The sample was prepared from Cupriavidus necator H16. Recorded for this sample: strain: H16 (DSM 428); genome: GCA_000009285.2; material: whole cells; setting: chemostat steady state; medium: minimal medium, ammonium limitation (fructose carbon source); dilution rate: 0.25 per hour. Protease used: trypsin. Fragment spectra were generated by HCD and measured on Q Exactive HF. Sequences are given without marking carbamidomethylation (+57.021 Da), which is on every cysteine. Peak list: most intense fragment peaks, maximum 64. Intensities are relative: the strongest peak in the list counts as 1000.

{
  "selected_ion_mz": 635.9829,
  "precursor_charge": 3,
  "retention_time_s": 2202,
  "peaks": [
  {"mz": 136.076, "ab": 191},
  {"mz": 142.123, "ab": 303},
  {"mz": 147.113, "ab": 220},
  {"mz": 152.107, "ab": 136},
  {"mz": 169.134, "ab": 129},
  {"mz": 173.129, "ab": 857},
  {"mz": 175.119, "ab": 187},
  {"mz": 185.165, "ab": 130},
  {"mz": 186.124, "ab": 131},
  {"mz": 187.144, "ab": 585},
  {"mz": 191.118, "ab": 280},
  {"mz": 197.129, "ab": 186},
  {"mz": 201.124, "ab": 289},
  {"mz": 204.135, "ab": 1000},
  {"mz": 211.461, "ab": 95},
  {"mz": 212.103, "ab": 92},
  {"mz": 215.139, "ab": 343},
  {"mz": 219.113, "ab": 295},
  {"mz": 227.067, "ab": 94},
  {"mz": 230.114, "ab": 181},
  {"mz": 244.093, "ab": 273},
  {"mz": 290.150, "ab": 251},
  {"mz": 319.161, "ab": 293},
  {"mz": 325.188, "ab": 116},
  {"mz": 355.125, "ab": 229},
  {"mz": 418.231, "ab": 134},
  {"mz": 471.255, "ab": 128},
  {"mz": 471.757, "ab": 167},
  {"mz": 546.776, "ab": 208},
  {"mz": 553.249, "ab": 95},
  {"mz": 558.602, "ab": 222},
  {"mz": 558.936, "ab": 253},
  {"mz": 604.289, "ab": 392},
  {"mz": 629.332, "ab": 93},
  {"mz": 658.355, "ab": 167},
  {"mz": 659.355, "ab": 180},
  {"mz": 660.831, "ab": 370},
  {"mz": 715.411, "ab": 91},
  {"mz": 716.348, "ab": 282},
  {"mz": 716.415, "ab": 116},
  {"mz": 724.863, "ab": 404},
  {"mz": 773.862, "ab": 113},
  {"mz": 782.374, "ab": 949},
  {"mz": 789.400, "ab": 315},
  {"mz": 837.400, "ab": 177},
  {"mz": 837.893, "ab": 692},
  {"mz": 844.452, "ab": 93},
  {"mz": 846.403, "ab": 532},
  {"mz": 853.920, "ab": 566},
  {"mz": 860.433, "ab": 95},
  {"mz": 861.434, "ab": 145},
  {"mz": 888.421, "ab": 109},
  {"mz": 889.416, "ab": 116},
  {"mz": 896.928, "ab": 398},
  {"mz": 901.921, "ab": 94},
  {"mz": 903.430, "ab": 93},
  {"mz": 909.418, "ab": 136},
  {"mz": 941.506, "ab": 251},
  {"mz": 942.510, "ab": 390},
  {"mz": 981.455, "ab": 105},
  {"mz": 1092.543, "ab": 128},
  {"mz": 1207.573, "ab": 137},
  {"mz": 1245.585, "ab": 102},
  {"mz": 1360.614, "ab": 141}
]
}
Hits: {"LTQDQLDNFRQEVDGK": "99%"}
Calculated mass: 1904.9228 Da; Explained intensity: 53%; Backbone bonds with an ion: 11 of 15; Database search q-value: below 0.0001; Residues the ladder does not order: N8-E12
Fragment assignments:
mz,ion
147.113,y1
204.135,y2
319.161,y3
418.231,y4
1092.543,y9
546.776,y9 2+
1207.573,y10
604.289,y10 2+
660.831,y11 2+
724.863,y12 2+
782.374,y13 2+
846.403,y14 2+
896.928,y15 2+
215.139,b2
186.124,y2-H2O
716.348,y12-NH3 2+
773.862,y13-NH3 2+
837.400,y14-H2O 2+
837.893,y14-NH3 2+
888.421,y15-NH3 2+
197.129,b2-H2O
325.188,b3-H2O
187.144,a2
212.103,TQ-H2O internal
230.114,TQ internal
244.093,QD internal